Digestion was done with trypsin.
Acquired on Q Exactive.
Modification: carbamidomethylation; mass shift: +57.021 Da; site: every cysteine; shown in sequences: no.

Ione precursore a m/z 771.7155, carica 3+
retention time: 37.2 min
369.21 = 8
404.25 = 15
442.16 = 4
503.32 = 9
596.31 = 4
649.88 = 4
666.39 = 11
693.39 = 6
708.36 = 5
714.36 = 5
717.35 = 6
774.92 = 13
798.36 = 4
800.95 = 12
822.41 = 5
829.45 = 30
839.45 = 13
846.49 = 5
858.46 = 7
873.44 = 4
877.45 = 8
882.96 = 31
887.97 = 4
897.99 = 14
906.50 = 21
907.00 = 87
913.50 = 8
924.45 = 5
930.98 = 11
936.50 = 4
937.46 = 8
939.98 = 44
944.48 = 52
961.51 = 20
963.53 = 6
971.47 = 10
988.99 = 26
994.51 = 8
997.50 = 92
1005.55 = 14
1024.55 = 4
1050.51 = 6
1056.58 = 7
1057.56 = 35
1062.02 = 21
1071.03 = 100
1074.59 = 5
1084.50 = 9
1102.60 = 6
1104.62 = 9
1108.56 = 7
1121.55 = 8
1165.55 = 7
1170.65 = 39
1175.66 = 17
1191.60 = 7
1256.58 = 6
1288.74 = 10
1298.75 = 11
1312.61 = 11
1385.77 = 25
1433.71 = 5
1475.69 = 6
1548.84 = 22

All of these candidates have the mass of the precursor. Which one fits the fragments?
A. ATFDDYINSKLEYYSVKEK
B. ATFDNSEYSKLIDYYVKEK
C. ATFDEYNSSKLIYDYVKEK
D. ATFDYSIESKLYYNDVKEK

Answer: B

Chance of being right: 99%
Interpreted peaks:
* 404.25 = y3
* 503.32 = y4
* 666.39 = y5
* 829.45 = y6
* 944.48 = y7
* 1057.56 = y8
* 1170.65 = y9
* 1298.75 = y10
* 649.88 = y10²⁺
* 1385.77 = y11
* 693.39 = y11²⁺
* 1548.84 = y12
* 774.92 = y12²⁺
* 839.45 = y13²⁺
* 882.96 = y14²⁺
* 939.98 = y15²⁺
* 997.50 = y16²⁺
* 1071.03 = y17²⁺
* 714.36 = y17³⁺
* 1121.55 = y18²⁺
* 1256.58 = b11
* 930.98 = y15-H2O²⁺
* 988.99 = y16-NH3²⁺
* 1062.02 = y17-H2O²⁺
* 442.16 = DYY internal